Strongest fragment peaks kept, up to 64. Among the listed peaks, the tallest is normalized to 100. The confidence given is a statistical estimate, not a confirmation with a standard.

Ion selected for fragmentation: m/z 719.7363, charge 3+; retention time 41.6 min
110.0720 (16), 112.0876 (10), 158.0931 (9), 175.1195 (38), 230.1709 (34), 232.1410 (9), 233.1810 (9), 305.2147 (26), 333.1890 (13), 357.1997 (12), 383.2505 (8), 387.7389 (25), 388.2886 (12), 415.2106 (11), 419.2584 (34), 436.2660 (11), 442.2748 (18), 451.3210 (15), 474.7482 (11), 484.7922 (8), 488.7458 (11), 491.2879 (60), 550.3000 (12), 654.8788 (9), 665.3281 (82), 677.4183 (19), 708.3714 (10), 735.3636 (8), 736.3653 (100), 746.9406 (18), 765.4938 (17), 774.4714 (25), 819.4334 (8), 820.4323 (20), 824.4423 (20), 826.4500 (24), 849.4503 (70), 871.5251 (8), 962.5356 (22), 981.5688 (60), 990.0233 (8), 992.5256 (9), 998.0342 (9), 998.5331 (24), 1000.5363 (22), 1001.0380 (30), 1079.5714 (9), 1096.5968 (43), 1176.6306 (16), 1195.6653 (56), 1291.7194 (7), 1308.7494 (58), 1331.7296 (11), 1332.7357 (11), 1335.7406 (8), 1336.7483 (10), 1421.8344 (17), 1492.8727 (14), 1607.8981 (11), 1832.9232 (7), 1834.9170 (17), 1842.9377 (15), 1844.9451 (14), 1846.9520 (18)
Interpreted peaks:
112.0876 Imm-R-NH3
158.0931 y1-NH3
175.1195 y1
232.1410 y2
305.2147 cleaved tag
333.1890 y3
383.2505 y4++
419.2584 b1
491.2879 y6++
550.3000 b2
654.8788 y9++
665.3281 b3
708.3714 a4
736.3653 b4
746.9406 y11++
765.4938 y4
849.4503 b5
962.5356 b6
981.5688 y6
1079.5714 y7-NH3
1096.5968 y7
1176.6306 b8
1195.6653 y8
1291.7194 y9-NH3
1308.7494 y9
1421.8344 y10
1492.8727 y11
1607.8981 y12
Assignment: [TMTpro]-NMDAIIVDSEK[TMTpro]TGR
Match probability: 99%
Modified residues: a TMTpro tag on the N-terminus and a TMTpro tag on K11
Calculated monoisotopic mass: 2156.1756 Da
Cleavages seen: 12 of 13
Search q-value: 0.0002
Protein match: Structural maintenance of chromosomes protein 1A (Smc1a, Q9CU62)
Position in protein: 541-554
Organism: Mus musculus
Residues whose order the peaks leave open: S9-E10

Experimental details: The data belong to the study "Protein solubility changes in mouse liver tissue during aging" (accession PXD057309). The sample was obtained from Mus musculus. Conditions of this sample: run type: fraction series; material: liver; fraction: 40. Digested with trypsin. Instrument used: Orbitrap Exploris 480. Fragmentation used: HCD.